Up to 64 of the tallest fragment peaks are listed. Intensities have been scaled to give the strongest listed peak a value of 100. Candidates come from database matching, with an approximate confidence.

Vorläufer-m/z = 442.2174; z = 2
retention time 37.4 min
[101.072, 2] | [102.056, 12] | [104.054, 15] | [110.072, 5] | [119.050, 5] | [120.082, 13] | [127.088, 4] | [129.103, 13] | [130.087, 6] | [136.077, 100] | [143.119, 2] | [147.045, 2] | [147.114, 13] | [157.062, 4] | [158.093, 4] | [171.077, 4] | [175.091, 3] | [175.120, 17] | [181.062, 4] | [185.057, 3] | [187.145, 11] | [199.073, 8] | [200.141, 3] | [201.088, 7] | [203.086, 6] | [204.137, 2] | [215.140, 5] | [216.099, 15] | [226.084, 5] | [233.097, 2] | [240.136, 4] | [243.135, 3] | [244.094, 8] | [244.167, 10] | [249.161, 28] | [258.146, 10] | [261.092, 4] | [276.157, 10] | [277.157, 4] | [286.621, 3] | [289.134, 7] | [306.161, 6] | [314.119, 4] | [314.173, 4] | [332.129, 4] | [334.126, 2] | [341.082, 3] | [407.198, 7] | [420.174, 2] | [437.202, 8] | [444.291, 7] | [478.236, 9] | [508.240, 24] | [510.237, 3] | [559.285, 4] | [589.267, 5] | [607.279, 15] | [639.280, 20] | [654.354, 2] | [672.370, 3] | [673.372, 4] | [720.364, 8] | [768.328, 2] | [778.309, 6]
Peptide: YLEAMEK 0.99
Modified residues: none
Calculated mass: 882.4157 Da
Backbone bonds with an ion: 6 of 6
Protein match: Ion-transporting P-type ATPase (SPF1, Q59Q34)
Residues: 896-902
Organism: Candida albicans
Observed mass: 882.420 Da
Matched peaks:
[101.072, 2] <none> | [102.056, 12] <Imm-E> | [104.054, 15] <Imm-M> | [110.072, 5] <none> | [119.050, 5] <none> | [120.082, 13] <none> | [127.088, 4] <none> | [129.103, 13] <y1-H2O> | [130.087, 6] <y1-NH3> | [136.077, 100] <Imm-Y> | [143.119, 2] <none> | [147.045, 2] <none> | [147.114, 13] <y1> | [157.062, 4] <none> | [158.093, 4] <none> | [171.077, 4] <none> | [175.091, 3] <internal AM-CO> | [175.120, 17] <none> | [181.062, 4] <none> | [185.057, 3] <none> | [187.145, 11] <none> | [199.073, 8] <none> | [200.141, 3] <none> | [201.088, 7] <internal EA> | [203.086, 6] <internal AM> | [204.137, 2] <none> | [215.140, 5] <internal LE-CO> | [216.099, 15] <none> | [226.084, 5] <none> | [233.097, 2] <internal ME-CO> | [240.136, 4] <none> | [243.135, 3] <internal LE> | [244.094, 8] <none> | [244.167, 10] <none> | [249.161, 28] <a2> | [258.146, 10] <y2-H2O> | [261.092, 4] <internal ME> | [276.157, 10] <y2> | [277.157, 4] <b2> | [286.621, 3] <none> | [289.134, 7] <none> | [306.161, 6] <none> | [314.119, 4] <internal EAM-H2O> | [314.173, 4] <internal LEA> | [332.129, 4] <internal EAM> | [334.126, 2] <none> | [341.082, 3] <none> | [407.198, 7] <y3> | [420.174, 2] <none> | [437.202, 8] <none> | [444.291, 7] <none> | [478.236, 9] <y4> | [508.240, 24] <none> | [510.237, 3] <none> | [559.285, 4] <none> | [589.267, 5] <y5-H2O> | [607.279, 15] <y5> | [639.280, 20] <none> | [654.354, 2] <none> | [672.370, 3] <none> | [673.372, 4] <none> | [720.364, 8] <y6> | [768.328, 2] <none> | [778.309, 6] <none>
Likely interfering peptide: NEMAMMR, charge 2, m/z 441.69; its peaks: 175.120 y1; 244.094 b2; 306.161 y2; 437.202 y3; 508.240 y4; 639.280 y5; 768.328 y6

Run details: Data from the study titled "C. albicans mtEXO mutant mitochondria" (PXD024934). The biological source of the sample is Candida albicans. Isolated mitochondria; filter-aided sample preparation with trypsin digestion on 30 kDa spin filters; LC-MS/MS on an LTQ Orbitrap Elite. The sample: material: isolated mitochondria; extract: FASP trypsin digest. Enzymatic digestion was performed using trypsin. Spectra were acquired by HCD fragmentation; the instrument was LTQ Orbitrap Elite.